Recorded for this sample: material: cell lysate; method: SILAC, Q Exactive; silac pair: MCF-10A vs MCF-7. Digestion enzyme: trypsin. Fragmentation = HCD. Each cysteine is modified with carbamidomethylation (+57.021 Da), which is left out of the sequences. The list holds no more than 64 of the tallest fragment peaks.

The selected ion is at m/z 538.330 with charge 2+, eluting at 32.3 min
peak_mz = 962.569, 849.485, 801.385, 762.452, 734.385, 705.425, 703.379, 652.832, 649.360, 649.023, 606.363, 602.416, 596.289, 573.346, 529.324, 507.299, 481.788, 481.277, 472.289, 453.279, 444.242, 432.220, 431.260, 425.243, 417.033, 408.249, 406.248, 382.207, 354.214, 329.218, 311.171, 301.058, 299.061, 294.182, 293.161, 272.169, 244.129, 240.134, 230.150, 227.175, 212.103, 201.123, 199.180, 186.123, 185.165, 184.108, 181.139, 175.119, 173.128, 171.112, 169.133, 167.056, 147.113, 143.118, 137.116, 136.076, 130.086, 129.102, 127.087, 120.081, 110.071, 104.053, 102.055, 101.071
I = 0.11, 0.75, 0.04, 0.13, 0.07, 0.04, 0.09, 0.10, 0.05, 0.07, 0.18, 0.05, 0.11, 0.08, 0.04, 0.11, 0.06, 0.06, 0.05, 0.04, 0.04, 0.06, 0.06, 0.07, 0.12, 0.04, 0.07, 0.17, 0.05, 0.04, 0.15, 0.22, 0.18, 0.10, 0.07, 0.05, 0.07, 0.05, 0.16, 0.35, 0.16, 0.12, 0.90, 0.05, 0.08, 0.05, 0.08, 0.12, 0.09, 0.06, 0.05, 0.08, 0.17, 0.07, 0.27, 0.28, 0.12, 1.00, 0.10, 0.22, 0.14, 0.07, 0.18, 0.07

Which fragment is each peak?
129.102 -> y1-18; 199.180 -> a2; 849.485 -> y8; 227.175 -> b2; 606.363 -> y5; 147.113 -> y1; 762.452 -> y7; 130.086 -> y1-17; 507.299 -> y4; 962.569 -> y9; 406.248 -> y3; 244.129 -> internal SGV; 104.053 -> imm(M); 425.243 -> y8^2; 481.788 -> y9^2; 329.218 -> internal VTK; 529.324 -> precursor-18^2; 705.425 -> y6

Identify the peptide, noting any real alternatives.
1) ILSGVVTKMK (99%)

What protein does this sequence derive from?
Small ribosomal subunit protein uS17 (RPS11, P62280), residues 72 to 81.

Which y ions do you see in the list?
y1, y3, y4, y5, y6, y7, y8 and y9.

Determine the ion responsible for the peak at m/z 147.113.
Ion y1 is the peak at m/z 147.113: the last residue (K), charge 1+.

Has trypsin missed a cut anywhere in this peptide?
Yes, 1: after K8.